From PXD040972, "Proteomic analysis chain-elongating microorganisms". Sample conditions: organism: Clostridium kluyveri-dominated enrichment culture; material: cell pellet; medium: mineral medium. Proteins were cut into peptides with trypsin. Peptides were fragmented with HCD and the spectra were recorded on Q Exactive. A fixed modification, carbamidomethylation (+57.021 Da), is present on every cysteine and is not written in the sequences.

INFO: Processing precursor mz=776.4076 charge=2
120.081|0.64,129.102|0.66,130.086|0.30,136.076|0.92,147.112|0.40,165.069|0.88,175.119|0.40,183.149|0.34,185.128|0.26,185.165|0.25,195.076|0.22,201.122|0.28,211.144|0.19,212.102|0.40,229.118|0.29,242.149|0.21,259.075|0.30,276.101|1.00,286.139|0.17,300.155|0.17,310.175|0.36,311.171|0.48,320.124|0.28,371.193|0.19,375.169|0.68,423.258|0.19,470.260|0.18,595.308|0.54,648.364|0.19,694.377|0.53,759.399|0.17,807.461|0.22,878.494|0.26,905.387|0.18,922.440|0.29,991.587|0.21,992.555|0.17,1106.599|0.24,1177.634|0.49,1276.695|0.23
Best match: M[Oxidation]QVADLAIVGDLYK, 0.99
Modifications: oxidation on M1; Elemental formula: C69H114N16O22S; Calculated mass: 1550.8014 Da; Precursor mass error: -0.5 ppm; Specificity: one end was not made by the enzyme; Residues the ladder does not order: M1-Q2, G10-D11
Assignments: y1-H2O (129.102), y1-NH3 (130.086), imm(Y) (136.076), y1 (147.112), int LA (185.128), int DL-CO (201.122), b2-CH4SO (212.102), int DL (229.118), b2-NH3 (259.075), b2 (276.101), int VAD (286.139), int ADL (300.155), y2 (310.175), b3-CH4SO (311.171), int ADLA (371.193), b3 (375.169), y3 (423.258), y5 (595.308), y6 (694.377), y7 (807.461), y8 (878.494), y9 (991.587), y10 (1106.599), y11 (1177.634), y12 (1276.695)